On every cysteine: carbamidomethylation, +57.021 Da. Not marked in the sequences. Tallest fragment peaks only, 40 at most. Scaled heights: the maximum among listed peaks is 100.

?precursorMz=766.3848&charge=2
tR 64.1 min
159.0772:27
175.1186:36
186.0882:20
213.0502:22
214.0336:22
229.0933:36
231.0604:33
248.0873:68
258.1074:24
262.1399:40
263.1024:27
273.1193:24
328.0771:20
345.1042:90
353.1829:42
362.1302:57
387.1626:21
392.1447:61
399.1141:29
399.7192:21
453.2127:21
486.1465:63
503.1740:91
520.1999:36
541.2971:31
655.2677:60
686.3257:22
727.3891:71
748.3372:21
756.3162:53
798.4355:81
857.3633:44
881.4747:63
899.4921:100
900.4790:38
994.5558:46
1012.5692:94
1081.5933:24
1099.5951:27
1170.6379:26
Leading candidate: KEIEQVATISANND (confidence 0.99)
Molecular formula: C63H106N18O26
Share of listed intensity explained: 64%
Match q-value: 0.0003
Protein's organism: Aquifex aeolicus
Neutral mass: 1530.755 Da
Stretches of unproven order: K1-V6, N13-D14
Assignments:
248.0873,y2
362.1302,y3
520.1999,y5
727.3891,b6
798.4355,b7
399.7192,b7++
899.4921,b8
1012.5692,b9
1099.5951,b10
1170.6379,b11
231.0604,y2-NH3
345.1042,y3-NH3
503.1740,y5-NH3
881.4747,b8-H2O
994.5558,b9-H2O
1081.5933,b10-H2O
541.2971,b10-H2O++
159.0772,SA internal
186.0882,AN internal
229.0933,NN internal
258.1074,EQ internal
273.1193,SAN internal
387.1626,SANN internal

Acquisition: The sample analysed here came from Aquifex aeolicus. The sample: strain: VF5; material: cells; medium: SME mineral medium with thiosulfate under H2/CO2; time: late exponential phase; extract: total protein extract (5% SDS), S-Trap digestion. Digestion was done with trypsin. Tandem mass spectra were obtained on Q Exactive by means of HCD fragmentation.